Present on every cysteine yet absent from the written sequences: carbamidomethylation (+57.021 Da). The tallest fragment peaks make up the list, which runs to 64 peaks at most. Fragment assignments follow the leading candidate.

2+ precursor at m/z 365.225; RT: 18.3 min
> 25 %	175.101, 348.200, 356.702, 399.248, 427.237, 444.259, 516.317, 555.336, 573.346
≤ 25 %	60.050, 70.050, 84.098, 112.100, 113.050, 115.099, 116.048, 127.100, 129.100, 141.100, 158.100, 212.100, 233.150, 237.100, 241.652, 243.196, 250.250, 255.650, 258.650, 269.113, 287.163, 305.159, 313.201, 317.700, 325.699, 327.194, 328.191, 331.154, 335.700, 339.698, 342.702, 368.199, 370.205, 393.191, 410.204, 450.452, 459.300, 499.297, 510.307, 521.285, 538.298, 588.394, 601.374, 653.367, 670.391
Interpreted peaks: 459.30 is y4+ | 516.32 is y5+ +G | 573.35 is y6+ +G | 427.24 is b5+ | 555.34 is b6+ +K | 499.30 is y5-NH3+ | 410.20 is b5-NH3+ | 538.30 is b6-NH3+
First choice: RGGVGKR (0.98)
Theoretical neutral mass: 728.4406 Da | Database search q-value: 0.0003

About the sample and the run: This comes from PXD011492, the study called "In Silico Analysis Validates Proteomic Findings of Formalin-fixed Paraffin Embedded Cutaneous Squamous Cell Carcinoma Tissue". Source species: Homo sapiens. Conditions of this sample: material: skin tissue, formalin-fixed paraffin-embedded, laser-capture microdissected; clinical group: cutaneous squamous cell carcinoma tumor. Peptides were generated by digestion with trypsin. Spectra from LTQ Orbitrap.